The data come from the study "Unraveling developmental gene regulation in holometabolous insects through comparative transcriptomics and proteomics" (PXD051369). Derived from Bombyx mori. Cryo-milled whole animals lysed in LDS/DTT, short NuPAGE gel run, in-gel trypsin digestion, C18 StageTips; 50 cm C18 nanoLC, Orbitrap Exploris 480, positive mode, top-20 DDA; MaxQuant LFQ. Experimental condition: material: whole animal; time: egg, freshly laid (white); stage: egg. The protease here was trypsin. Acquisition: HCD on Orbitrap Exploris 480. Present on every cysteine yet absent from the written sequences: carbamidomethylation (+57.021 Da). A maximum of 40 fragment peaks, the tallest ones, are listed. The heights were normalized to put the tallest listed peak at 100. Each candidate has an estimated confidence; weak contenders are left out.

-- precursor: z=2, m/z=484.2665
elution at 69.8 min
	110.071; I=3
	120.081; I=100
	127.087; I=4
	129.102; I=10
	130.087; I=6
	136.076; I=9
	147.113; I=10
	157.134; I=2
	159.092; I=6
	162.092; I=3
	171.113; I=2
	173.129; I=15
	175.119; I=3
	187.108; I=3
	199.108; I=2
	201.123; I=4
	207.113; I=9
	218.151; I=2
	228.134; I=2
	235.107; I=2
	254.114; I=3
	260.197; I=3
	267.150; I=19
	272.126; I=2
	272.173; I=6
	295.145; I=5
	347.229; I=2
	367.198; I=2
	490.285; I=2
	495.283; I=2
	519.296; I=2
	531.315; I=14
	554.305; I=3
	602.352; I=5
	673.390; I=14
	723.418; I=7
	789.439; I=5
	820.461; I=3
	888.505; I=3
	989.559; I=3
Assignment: FFAAPSSIK
Conf.: 99%
Competing matches: none in contention
PTMs: none
Formula: C47H70N10O12
Calculated monoisotopic mass: 966.5175 Da
Mass error: +1.0 ppm
Matched intensity: 71%
Neutral mass: 966.518 Da
Cleavage: one end was not made by the enzyme
Stretches of unproven order: P5-S6
Peak annotations:
147.113 → y1
260.197 → y2
347.229 → y3
531.315 → y5
602.352 → y6
673.390 → y7
820.461 → y8
295.145 → b2
129.102 → y1-H2O
130.087 → y1-NH3
267.150 → a2
173.129 → internal SI-CO
201.123 → internal SI
254.114 → internal PSS-H2O
272.126 → internal PSS
120.081 → Imm-F